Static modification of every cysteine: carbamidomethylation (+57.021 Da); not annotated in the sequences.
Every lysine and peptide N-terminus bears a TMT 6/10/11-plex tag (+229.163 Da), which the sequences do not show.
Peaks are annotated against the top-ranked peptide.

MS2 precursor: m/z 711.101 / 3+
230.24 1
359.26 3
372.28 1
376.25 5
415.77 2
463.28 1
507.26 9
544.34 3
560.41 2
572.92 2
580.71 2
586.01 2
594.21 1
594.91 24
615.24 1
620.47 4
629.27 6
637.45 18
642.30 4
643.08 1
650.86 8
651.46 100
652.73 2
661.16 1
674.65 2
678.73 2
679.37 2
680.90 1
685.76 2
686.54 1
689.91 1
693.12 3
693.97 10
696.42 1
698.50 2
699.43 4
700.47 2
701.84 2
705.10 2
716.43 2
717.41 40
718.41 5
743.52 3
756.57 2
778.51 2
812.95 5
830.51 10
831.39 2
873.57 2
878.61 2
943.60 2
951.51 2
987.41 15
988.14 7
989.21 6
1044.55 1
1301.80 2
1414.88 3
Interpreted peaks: y1 +K (376.25), y2 +M (507.26), y3 +L (620.47), y4 +P (717.41), y5 +I (830.51), y6 +I (943.60), b3 +GVK (743.52), b6 2+ +PSC (544.34), b7 2+ +T (594.91), b8 2+ +I (651.46), b9 +I (1414.88), b11 2+ +PL (812.95), b12 2+ +M (878.61), y9-H2O 2+ (637.45), b8-H2O 2+ (642.30), y4 M+1 (718.41), y5 M+1 (831.39)
Best hit: GVKPSCTIIPLMK, probability 99%
PTMs: only the fixed ones
Explained intensity: 68%
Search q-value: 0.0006
Neutral mass: 2130.281 Da
Order not shown by the fragments: G1-K3, P4-C6

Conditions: The sample was prepared from Rattus norvegicus. The peptides result from digestion with trypsin. Instrument = Orbitrap Fusion Lumos; fragmentation = CID. MS2 resolution: low (0.5 m/z tolerance).